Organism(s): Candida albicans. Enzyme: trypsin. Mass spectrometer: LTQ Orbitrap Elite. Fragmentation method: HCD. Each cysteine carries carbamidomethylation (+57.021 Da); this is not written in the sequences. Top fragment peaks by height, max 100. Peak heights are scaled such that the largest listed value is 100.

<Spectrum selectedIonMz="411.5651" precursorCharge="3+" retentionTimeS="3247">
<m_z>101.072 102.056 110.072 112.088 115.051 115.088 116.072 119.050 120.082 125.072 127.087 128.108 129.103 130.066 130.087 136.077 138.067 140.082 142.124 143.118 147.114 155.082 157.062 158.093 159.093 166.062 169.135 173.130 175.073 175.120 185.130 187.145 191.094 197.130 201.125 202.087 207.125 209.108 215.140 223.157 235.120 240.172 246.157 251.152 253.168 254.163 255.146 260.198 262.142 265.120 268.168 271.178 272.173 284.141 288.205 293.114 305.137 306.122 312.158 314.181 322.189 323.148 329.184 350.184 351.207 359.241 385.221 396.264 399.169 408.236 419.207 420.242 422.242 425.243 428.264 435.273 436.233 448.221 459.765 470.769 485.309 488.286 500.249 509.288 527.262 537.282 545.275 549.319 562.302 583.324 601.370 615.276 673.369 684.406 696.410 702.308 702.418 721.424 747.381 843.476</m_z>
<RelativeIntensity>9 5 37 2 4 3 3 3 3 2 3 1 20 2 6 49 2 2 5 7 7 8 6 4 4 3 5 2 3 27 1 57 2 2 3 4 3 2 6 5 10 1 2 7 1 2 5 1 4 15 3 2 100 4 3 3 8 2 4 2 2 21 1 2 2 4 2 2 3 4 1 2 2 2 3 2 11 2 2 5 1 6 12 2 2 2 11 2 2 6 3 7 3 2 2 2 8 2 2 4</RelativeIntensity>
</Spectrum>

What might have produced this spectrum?
- TINAHLPVDPR (confidence 99%)

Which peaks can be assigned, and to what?
Imm-H 110.072, Imm-R-NH3 112.088, y1-NH3 158.093, y1 175.120, a2 187.145, b2-H2O 197.130, b2 215.140, int(HL-CO) 223.157, int(HL) 251.152, y2-H2O 254.163, y2-NH3 255.146, y2 272.173, b3-NH3 312.158, int(AHL) 322.189, int(NAH) 323.148, b3 329.184, y7-H2O++ 408.236, int(LPVD) 425.243, int(INAH) 436.233, a5 509.288, b5 537.282, y5 583.324, y6 696.410
Probable co-eluting peptide: SDLRDDPHTIEALR (4+, m/z 410.21): y2 288.205, y3 359.241, y4 488.286, y5 601.370, b6 702.308, y6 702.418